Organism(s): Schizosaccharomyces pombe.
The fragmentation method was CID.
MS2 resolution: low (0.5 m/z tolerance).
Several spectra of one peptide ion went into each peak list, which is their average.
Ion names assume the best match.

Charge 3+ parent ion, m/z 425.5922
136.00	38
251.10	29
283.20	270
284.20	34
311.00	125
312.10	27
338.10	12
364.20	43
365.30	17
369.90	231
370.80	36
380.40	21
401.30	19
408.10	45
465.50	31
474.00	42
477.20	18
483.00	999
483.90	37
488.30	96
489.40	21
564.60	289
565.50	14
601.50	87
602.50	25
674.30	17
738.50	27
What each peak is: 136.00 [Y immonium], 283.20 [a2], 311.00 [b2], 369.90 [y6 2+], 401.30 [y3], 474.00 [y8-H2O 2+], 483.00 [y8 2+], 488.30 [y4], 489.40 [y4 isotope], 564.60 [y9 2+], 601.50 [y5], 602.50 [y5 isotope], 674.30 [b5], 738.50 [y6]
Peptide candidates:
1. FYLLHLSLLR (very strong, 99%)
Mods: none | Theoretical neutral mass: 1273.7547 Da | Backbone bonds with an ion: 6 of 9 | Source protein: 5'-3' exoribonuclease 1 (exo2, P40383) | Residues: 245-254